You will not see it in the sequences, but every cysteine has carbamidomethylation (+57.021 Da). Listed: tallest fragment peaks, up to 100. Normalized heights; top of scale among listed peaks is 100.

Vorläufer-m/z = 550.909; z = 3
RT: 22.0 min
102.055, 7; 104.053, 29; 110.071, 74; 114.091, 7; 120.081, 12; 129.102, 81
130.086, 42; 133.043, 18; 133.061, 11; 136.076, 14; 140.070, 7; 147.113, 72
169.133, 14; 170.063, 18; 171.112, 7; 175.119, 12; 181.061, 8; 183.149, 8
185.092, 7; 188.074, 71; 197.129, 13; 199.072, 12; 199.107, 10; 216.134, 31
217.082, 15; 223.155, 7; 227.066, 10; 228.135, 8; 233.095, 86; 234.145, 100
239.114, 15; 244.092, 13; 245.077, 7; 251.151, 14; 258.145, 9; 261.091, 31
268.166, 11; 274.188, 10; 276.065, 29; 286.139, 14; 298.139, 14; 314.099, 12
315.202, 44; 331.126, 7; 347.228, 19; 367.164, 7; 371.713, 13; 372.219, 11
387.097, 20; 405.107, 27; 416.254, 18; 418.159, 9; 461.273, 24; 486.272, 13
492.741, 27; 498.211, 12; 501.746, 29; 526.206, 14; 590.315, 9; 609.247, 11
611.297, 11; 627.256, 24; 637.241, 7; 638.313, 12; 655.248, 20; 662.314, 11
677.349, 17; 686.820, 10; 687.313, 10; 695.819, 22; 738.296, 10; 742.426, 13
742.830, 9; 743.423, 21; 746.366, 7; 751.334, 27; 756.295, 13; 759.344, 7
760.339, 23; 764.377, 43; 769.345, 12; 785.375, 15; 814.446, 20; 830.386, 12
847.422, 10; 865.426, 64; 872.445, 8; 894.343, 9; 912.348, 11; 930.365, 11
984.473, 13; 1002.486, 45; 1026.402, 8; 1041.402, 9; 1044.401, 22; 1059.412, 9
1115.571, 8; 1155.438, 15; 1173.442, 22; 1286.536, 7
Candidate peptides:
- MEDCLHTSSENLSK	secure
Formula: C65H107N19O27S2 | Monoisotopic mass: 1649.7025 Da | Observed mass: 1649.705 Da
Annotation: 102.055 immonium E, 104.053 immonium M, 110.071 immonium H, 129.102 y1-H2O, 130.086 y1-NH3, 133.043 immonium C(cam), 147.113 y1, 199.072 int(SE-H2O), 216.134 y2-H2O, 217.082 int(SE), 223.155 int(LH-CO), 227.066 int(ED-H2O), 228.135 int(NL), 233.095 a2, 234.145 y2, 239.114 int(HT), 244.092 int(EN), 245.077 int(ED), 251.151 int(LH), 261.091 b2, 276.065 int(DC), 331.126 int(SEN), 347.228 y3, 387.097 int(EDC-H2O), 405.107 int(EDC), 418.159 int(SSEN), 461.273 y4, 492.741 y9-H2O^2+, 501.746 y9^2+, 526.206 int(DCLH), 590.315 y5, 677.349 y6, 695.819 y12^2+, 746.366 y7-H2O, 751.334 y13-H2O^2+, 760.339 y13^2+, 764.377 y7, 847.422 y8-H2O, 865.426 y8, 984.473 y9-H2O, 1002.486 y9, 1115.571 y10

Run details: Conditions of this sample: run type: standard. Dissociation method: HCD. Material: synthetic peptides.